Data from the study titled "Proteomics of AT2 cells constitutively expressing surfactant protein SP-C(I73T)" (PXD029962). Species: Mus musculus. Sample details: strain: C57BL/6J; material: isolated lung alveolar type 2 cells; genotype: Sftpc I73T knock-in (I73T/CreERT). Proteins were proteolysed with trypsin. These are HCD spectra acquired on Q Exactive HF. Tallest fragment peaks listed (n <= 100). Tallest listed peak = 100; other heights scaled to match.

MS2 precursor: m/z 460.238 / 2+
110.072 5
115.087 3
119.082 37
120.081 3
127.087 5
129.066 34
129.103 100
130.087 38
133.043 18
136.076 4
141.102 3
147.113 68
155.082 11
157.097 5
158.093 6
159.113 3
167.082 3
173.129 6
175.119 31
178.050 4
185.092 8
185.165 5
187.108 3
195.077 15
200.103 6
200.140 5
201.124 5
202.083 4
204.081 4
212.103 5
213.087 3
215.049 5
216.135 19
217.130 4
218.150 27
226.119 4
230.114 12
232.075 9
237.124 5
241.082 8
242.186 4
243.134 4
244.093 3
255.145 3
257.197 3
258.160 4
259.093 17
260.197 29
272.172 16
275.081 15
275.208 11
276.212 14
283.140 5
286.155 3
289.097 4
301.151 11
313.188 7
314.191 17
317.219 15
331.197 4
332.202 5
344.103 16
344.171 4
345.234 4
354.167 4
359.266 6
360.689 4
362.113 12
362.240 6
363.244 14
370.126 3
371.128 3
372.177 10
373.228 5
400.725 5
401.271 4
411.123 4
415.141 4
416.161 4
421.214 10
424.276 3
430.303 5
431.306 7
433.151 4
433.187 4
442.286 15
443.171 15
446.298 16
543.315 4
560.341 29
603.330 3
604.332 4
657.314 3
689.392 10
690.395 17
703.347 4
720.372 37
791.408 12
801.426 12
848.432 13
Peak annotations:
129.103	y1-H2O
147.113	y1
130.087	y1-NH3
720.372	y6
129.066	b2
560.341	y5
260.197	y2
133.043	imm C(cam)
344.103	int C[+57.0215]NS-H2O
446.298	y4
848.432	y8
362.113	int C[+57.0215]NS
791.408	y7
301.151	int NSV
200.103	b3
359.266	y3
283.140	int NSV-H2O
703.347	y6-NH3
289.097	int GAC[+57.0215]
242.186	y2-H2O
360.689	y6(2+)
433.151	int AC[+57.0215]NS
543.315	y5-NH3
Candidates: {"AGAC[+57.0215]NSVIK": "99%"}
Chemical formula: C37H66N12O13S; Calculated mass: 918.4593 Da; Matched intensity: 44%; Backbone bonds with an ion: 8 of 8; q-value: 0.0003; Protein's organism: Mus musculus; Precursor neutral mass: 918.461 Da